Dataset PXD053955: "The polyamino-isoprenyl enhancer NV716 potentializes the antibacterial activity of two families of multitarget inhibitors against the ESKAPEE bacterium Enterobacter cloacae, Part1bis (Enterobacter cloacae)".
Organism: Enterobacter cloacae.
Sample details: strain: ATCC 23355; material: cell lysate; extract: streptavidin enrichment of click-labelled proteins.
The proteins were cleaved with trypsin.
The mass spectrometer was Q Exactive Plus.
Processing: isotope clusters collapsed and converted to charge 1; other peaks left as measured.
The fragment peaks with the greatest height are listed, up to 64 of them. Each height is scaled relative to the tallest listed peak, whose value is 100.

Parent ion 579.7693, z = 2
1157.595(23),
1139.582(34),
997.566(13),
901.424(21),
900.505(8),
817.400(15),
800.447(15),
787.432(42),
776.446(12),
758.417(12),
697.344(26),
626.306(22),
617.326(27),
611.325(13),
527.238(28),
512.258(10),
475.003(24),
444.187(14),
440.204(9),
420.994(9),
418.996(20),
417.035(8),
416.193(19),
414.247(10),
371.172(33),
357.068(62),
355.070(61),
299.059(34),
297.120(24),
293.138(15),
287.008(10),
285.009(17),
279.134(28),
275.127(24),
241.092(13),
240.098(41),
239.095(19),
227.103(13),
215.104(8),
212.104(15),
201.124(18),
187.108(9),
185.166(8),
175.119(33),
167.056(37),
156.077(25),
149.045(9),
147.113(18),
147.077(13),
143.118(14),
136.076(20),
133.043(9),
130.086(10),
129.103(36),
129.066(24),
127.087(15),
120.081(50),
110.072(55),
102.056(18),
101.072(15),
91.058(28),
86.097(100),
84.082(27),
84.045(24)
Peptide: EQGFAVSFHH
Confidence: firm
PTMs: none
Cleavages seen: 6 of 9
Ions assigned:
* 84.045 = immonium E-18
* 101.072 = immonium Q
* 102.056 = a1
* 110.072 = immonium H
* 120.081 = immonium F
* 156.077 = y1
* 240.098 = b2-18
* 275.127 = y2-18
* 293.138 = y2
* 297.120 = b3-18
* 440.204 = y3
* 444.187 = b4-18
* 527.238 = y4
* 626.306 = y5
* 697.344 = y6